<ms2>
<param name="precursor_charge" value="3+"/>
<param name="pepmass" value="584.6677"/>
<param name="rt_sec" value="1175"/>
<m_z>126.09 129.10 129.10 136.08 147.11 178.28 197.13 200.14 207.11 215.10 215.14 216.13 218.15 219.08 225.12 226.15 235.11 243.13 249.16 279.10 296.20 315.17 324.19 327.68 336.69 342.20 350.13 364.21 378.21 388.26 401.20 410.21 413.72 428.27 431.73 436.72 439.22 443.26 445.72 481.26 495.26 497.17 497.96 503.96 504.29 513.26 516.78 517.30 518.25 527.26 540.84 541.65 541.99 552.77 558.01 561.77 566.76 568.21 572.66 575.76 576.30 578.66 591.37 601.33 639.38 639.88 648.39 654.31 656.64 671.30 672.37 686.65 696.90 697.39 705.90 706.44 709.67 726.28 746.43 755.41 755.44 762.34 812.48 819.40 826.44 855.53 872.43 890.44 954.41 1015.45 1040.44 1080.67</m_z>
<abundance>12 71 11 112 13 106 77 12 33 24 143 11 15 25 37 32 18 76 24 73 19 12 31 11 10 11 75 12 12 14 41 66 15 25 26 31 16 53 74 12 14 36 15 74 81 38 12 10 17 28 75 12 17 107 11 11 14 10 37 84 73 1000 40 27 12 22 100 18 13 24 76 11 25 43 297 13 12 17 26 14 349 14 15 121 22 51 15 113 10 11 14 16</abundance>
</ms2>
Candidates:
  ELVDNTPKPLKEGIAK (confidence 99%)
PTMs: none | Intensity explained: 58% | Cleavages seen: 11 of 15 | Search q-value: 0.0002 | Organism: Bacillus subtilis | Order not shown by the fragments: P7-K8, P9-K11, G13-I14
Assignments: 129.10 is y1-H2O+, 147.11 is y1+, 200.14 is y2-H2O+, 215.10 is int VD, 215.14 is a2+, 218.15 is y2+, 225.12 is b2-H2O+, 226.15 is int PK, 243.13 is b2+, 315.17 is int KEG, 324.19 is b3-H2O+, 342.20 is b3+, 388.26 is y4+, 428.27 is y8++, 439.22 is b4-H2O+, 503.96 is y14+++, 504.29 is y14+++ isotope, 517.30 is y5+, 540.84 is y10++, 541.65 is y15+++, 541.99 is y15+++ isotope, 578.66 is prec-H2O+++, 591.37 is y11++, 639.38 is y12-H2O++, 648.39 is y12++, 654.31 is b6-H2O+, 696.90 is y13-H2O++, 697.39 is y13-NH3++, 705.90 is y13++, 746.43 is y14-H2O++, 755.44 is y14++, 855.53 is y8+, 1080.67 is y10+

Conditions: The biological material was derived from Bacillus subtilis subsp. subtilis str. 168. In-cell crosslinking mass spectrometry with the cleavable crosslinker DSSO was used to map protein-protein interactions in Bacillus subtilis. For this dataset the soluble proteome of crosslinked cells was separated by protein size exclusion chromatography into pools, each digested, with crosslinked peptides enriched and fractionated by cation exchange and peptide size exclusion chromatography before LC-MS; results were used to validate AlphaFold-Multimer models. The sample: strain: 168; material: cells, soluble proteome; treatment: in-cell crosslinking with DSSO; extract: crosslinked peptides enriched by cation exchange and size exclusion chromatography. For digestion, trypsin was used. MS used: Orbitrap Fusion Lumos.